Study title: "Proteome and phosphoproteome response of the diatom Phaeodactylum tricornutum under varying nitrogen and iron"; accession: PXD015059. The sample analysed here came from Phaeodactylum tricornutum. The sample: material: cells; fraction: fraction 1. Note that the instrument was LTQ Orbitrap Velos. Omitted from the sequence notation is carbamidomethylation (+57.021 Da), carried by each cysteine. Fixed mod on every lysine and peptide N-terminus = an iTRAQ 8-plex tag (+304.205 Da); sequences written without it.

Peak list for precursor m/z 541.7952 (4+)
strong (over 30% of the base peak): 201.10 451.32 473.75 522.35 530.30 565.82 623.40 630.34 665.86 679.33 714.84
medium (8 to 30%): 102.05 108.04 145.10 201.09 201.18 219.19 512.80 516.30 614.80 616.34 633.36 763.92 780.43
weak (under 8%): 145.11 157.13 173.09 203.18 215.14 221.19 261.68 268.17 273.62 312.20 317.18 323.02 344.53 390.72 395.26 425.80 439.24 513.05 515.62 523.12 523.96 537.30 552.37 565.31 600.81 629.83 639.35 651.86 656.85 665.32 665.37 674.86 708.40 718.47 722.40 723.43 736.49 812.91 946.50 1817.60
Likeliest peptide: KAQS[+79.9663]PNAAADAK
Estimated confidence: firm
Modified residues: phosphorylation on S4 | Calculated monoisotopic mass: 2163.1817 Da | Mass error: -13.9 ppm | Explained intensity: 26%
Fragment ions: {"261.68": "y2²⁺", "451.32": "y1", "473.75": "y7-H2O²⁺", "522.35": "y2", "537.30": "precursor-H2O⁴⁺", "565.82": "y9-H3PO4²⁺", "614.80": "y9²⁺", "629.83": "y10-H3PO4²⁺", "708.40": "y4", "812.91": "b10-H2O²⁺", "946.50": "y7-H2O"}